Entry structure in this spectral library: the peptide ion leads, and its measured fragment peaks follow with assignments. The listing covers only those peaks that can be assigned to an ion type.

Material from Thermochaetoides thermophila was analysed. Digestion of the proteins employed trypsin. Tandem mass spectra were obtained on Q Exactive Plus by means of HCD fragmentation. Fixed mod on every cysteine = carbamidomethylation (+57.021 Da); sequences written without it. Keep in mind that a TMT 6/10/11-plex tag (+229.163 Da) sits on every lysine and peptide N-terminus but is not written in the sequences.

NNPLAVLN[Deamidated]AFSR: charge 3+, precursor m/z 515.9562
120.081 3 imm. F
143.117 2 int(AV-CO)
158.092 1 y1-NH3
171.112 2 int(AV)
175.118 4 y1
230.170 4 whole tag
245.124 3 y2-NH3
262.150 2 y2
344.212 3 b1
392.191 2 y3-NH3
409.218 4 y3
430.260 4 a2
458.255 100 b2
480.255 36 y4
555.307 3 b3
577.271 2 y5-H2O
578.255 5 y5-NH3
595.282 50 y5
640.396 4 a4
651.367 1 b4-NH3
668.391 16 b4
690.355 1 y6-H2O
691.339 2 y6-NH3
708.366 30 y6
711.435 4 a5
722.402 2 b5-NH3
739.428 41 b5
807.434 11 y7
810.501 1 a6
838.497 13 b6
860.460 1 y8-H2O
878.471 24 y8
Assignment confidence: 99%

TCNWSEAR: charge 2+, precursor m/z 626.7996
112.086 12 imm. R-NH3
158.092 17 y1-NH3
159.091 12 imm. W
175.118 56 y1
229.129 16 y2-NH3
230.170 100 whole tag
246.155 82 y2
303.222 6 a1
331.217 13 b1
491.248 12 b2
605.289 29 b3
617.797 13 precursor-H2O 2+
618.291 21 precursor-NH3 2+
648.309 6 y5
762.351 9 y6
763.373 18 a4
791.368 22 b4
860.387 6 b5-H2O
878.395 19 b5
922.382 23 y7
979.449 20 a6
989.435 9 b6-H2O
990.425 7 b6-NH3
1007.445 69 b6
Assignment confidence: 99%

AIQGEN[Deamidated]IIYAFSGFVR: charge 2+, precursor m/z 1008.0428
120.080 14 imm. F
136.075 8 imm. Y
175.119 26 y1
230.169 55 whole tag
257.159 6 y2-NH3
273.212 21 a1
292.128 4 int(FSG)
301.206 57 b1
386.296 18 a2
414.291 38 b2
421.255 4 y3
478.277 5 y4
514.354 7 a3
542.349 29 b3
565.309 6 y5
599.370 7 b4
700.420 8 a5
712.375 9 y6
728.413 27 b5
783.412 12 y7
843.439 82 b6
946.477 10 y8
956.522 27 b7
999.033 19 precursor-H2O 2+
999.535 26 precursor-NH3 2+
1059.560 18 y9
1069.609 17 b8
1172.643 100 y10
1232.671 9 b9
1269.653 5 y11-H2O
1270.667 6 y11-H2O 13C
1287.664 24 y11
1303.702 8 b10
1304.715 9 b10 13C
1416.703 4 y12
1417.716 4 y12 13C
1473.730 24 y13
1583.787 5 y14-H2O
1584.760 10 y14-NH3
1601.792 9 y14
1602.797 10 y14 13C
1714.874 5 y15
Assignment confidence: 99%

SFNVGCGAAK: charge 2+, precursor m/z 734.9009
120.080 3 imm. F
230.170 90 whole tag
289.206 8 a1
317.201 32 b1
376.275 43 y1
436.274 13 a2
447.312 27 y2
464.269 22 b2
518.349 11 y3
550.318 10 a3
575.370 29 y4
578.313 70 b3
649.386 29 a4
677.381 46 b4
717.376 9 b5-NH3
725.895 25 precursor-H2O 2+
726.391 55 precursor-NH3 2+
792.423 100 y6
866.433 11 a6
891.491 35 y7
894.434 19 b6
951.456 16 b7
988.504 4 y8-NH3
994.497 8 a8
1005.535 29 y8
1022.490 26 b8
1065.529 4 a9
1093.526 23 b9
1152.602 23 y9
Assignment confidence: 99%